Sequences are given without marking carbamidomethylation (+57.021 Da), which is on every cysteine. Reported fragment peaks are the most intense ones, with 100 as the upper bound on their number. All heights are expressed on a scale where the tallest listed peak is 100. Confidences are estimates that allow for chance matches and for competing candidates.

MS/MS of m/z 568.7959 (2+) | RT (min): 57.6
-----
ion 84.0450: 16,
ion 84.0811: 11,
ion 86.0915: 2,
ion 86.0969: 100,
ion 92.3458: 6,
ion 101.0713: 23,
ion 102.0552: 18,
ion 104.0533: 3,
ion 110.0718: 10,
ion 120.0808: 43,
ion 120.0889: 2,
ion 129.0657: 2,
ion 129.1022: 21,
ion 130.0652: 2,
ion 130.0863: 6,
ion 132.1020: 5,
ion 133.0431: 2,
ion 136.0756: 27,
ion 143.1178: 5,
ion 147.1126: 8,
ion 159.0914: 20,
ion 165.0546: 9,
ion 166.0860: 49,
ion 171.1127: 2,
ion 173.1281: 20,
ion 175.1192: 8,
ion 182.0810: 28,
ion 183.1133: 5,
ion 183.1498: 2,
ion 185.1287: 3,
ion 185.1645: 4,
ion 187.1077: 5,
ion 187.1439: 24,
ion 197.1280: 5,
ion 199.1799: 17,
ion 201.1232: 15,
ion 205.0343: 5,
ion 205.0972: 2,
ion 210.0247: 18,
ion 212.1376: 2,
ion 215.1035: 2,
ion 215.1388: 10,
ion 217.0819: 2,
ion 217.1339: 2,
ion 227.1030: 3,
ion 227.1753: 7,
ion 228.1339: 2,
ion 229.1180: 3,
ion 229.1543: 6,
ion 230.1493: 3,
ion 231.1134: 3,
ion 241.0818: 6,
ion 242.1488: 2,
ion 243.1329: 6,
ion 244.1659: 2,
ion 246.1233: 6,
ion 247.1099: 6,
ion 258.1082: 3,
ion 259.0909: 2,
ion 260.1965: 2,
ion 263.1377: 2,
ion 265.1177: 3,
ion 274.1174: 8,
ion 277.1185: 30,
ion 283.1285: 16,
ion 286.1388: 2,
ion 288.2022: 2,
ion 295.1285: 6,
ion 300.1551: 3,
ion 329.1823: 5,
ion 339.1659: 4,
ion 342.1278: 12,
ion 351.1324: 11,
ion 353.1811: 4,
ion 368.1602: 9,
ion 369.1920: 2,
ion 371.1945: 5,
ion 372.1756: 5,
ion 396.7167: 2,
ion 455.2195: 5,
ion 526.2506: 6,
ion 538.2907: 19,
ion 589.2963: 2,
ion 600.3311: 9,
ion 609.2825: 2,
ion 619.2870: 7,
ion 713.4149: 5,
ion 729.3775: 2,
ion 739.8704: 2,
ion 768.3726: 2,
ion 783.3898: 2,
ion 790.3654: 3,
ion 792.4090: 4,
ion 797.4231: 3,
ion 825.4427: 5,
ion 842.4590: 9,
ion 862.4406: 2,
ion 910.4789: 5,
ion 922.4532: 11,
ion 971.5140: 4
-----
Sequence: TKEQILEEF
Estimated confidence: 0.98
Modifications: none
Matched intensity: 38%
Backbone bonds with an ion: 5 of 8
From protein: Heterogeneous nuclear ribonucleoprotein Q (SYNCRIP, O60506)
Protein positions: 255-263
Protein's organism: Homo sapiens
Observed mass: 1135.577 Da
Peptide ends: one end was not made by the enzyme
Peak labels: Imm-E-18 = 84.0450 | Imm-K-17 = 84.0811 | Imm-L/I = 86.0969 | Imm-Q = 101.0713 | Imm-E = 102.0552 | Imm-F = 120.0808 | y1 = 166.0860 | b2-18 = 212.1376 | b2 = 230.1493 | y2-18 = 277.1185 | y2 = 295.1285 | int(EQI-18) = 353.1811 | int(EQI) = 371.1945 | int(LEE) = 372.1756 | b5 = 600.3311 | b6 = 713.4149 | b7 = 842.4590

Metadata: The specimen is from Homo sapiens. Recorded for this sample: material: nasal mucosa tissue; clinical group: chronic rhinosinusitis. Proteins were subjected to digestion with trypsin. The measurements used Q Exactive HF as the mass spectrometer and HCD for fragmentation.